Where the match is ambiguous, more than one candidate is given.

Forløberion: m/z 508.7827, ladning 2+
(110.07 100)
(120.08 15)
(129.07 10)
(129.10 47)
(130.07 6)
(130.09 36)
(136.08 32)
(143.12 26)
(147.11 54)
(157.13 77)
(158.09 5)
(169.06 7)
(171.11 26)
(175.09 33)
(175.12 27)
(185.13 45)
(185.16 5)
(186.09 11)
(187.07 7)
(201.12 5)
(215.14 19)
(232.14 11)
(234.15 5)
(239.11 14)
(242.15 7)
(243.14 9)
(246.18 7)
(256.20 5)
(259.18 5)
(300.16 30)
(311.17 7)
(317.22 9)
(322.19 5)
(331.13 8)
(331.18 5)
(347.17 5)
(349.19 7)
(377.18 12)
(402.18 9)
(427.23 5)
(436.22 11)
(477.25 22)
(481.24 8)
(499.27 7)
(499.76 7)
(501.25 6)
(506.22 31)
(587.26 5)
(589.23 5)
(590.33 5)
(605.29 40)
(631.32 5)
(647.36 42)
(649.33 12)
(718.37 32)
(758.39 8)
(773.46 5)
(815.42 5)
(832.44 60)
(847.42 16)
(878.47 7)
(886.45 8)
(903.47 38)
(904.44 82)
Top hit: LAGQGLC(+57.02)AVK (firm)
Mods: carbamidomethylation on C7; Precursor error: +2.4 ppm; Bond coverage: 9 of 9; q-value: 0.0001; Protein: Cytosolic Fe-S cluster assembly factor NUBP2 homolog (A0A8R1WP51); Protein positions: 227-236; Species: Bombyx mori; Precursor neutral mass: 1015.551 Da; Residues whose order the peaks leave open: none
Peaks accounted for:
mz,ion
129.10,y1-H2O
130.09,y1-NH3
147.11,y1
157.13,a2
185.13,b2
242.15,b3
246.18,y2
317.22,y3
402.18,int. GLC(+57.02)A
427.23,b5
477.25,y4
590.33,y5
647.36,y6
758.39,y7-NH3
815.42,y8-NH3
832.44,y8
886.45,y9-NH3
903.47,y9

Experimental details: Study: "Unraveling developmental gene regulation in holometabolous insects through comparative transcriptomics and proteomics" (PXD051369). Species of origin: Bombyx mori. Experimental condition: material: whole animal; time: egg, freshly laid (white); stage: egg. The proteins underwent trypsin digestion. Note that the data were acquired on Orbitrap Exploris 480 with HCD fragmentation.